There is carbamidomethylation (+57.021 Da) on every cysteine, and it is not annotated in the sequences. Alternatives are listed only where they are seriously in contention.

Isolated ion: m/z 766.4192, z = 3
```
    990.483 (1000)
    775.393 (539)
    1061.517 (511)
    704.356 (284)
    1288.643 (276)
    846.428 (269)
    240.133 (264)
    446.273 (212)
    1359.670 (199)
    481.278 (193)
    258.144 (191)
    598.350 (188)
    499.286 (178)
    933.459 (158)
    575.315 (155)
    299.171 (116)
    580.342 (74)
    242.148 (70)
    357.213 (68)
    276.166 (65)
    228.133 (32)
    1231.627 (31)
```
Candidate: GSIVAAVIGAVAGGLAGSAAEEGLTR
Estimated probability: 50%
Next best: GSIVAAVIGAVAGGLAGSAAEEGITR, probability 50%
Annotation under the best match: int(GAV) at 228.133; b3-H2O at 240.133; int(VAA) at 242.148; b3 at 258.144; y2 at 276.166; int(GAVA) at 299.171; b4 at 357.213; y4 at 446.273; b6-H2O at 481.278; b6 at 499.286; y5 at 575.315; b7-H2O at 580.342; b7 at 598.350; y6 at 704.356; y7 at 775.393; y8 at 846.428; y9 at 933.459; y10 at 990.483; y11 at 1061.517; y13 at 1231.627; y14 at 1288.643; y15 at 1359.670

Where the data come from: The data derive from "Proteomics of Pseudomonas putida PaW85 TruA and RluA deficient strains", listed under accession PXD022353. Biological source: Pseudomonas putida KT2440. Sample details: strain: PaW85 (KT2440 isogenic); material: whole cells; genotype: truA deletion; medium: M9 glucose + casamino acids; time: mid-log phase. Peptides were generated by digestion with trypsin. Measured on LTQ Orbitrap XL.